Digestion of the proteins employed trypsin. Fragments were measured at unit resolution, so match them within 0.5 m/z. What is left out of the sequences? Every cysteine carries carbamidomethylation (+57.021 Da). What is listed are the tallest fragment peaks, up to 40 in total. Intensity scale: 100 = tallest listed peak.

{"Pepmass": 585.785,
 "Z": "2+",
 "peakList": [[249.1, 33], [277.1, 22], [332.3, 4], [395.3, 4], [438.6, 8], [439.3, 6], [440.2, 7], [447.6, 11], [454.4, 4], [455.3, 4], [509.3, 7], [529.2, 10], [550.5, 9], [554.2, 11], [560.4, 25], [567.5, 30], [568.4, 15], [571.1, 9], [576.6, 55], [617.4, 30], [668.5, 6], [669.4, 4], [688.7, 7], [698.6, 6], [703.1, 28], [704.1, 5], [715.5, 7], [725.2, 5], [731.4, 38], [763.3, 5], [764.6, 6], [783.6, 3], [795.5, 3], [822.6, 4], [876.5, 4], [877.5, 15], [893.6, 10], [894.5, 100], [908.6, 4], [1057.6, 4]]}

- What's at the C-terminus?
  R = arginine.

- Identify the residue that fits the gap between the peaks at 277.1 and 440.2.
  Spacing 163.1 -> tyrosine (Y), residue mass 163.1.

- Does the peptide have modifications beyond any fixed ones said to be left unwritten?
  Yep: a heavy SILAC label on R9.

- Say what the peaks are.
  y2 +FR(+10.01) at 332.3 | y4 +PM at 560.4 | y5 +G at 617.4 | y6 +N at 731.4 | y7 +Y at 894.5 | y7^2 at 447.6 | y8 +Y at 1057.6 | y8^2 at 529.2 | b2 +LY at 277.1 | b3 +Y at 440.2 | b4 +N at 554.2 | y7-H2O at 876.5 | y7-NH3 at 877.5 | a2 at 249.1 | precursor-H2O^2 at 576.6

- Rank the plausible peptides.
  LYYNGPMFR(+10.01)
ID confidence: near certain, 99%

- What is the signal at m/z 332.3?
  The peak at m/z 332.3 belongs to y2, i.e. the last 2 residues (FR), charge 1+.

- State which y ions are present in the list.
  y2, y4, y5, y6, y7 and y8.

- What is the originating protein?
  Histidine--tRNA ligase (hisS, A6QHH3), residues 104 to 112.

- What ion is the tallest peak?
  The peak at m/z 894.5 is y7: the last 7 residues (YNGPMFR), charge 1+.